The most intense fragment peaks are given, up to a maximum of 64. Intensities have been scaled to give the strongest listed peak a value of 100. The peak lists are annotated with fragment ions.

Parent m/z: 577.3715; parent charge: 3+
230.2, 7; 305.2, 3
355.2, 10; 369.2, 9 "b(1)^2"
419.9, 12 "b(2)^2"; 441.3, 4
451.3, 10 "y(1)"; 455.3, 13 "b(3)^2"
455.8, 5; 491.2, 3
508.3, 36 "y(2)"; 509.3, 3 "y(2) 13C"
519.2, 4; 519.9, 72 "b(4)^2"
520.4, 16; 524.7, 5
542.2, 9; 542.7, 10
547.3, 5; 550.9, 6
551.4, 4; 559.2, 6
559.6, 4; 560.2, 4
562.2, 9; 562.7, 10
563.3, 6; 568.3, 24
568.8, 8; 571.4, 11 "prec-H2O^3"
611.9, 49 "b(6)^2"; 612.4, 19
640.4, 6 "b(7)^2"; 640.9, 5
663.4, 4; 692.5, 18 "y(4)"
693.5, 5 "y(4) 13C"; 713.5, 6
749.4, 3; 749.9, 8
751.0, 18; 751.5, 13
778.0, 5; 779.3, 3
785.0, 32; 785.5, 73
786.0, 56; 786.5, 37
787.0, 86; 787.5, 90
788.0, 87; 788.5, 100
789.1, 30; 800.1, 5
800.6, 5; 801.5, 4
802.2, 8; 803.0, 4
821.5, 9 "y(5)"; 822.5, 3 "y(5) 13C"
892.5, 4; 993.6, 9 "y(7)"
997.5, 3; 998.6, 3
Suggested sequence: [TMTpro]-K[TMTpro]TAELAGK[TMTpro] (0.99)
Modifications: a TMTpro tag on the N-terminus, a TMTpro tag on K1 and a TMTpro tag on K8
Calculated mass: 1729.0920 Da
Explained intensity: 23%
Cleavages seen: 6 of 7
Observed mass: 1729.093 Da
Residues whose order the peaks leave open: L5-A6

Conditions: In terms of species, the sample is from Streptomyces formicae. Proteins were cut into peptides with trypsin. Precursors were fragmented using CID; instrument: Orbitrap Eclipse. MS2 resolution: low (0.5 m/z tolerance).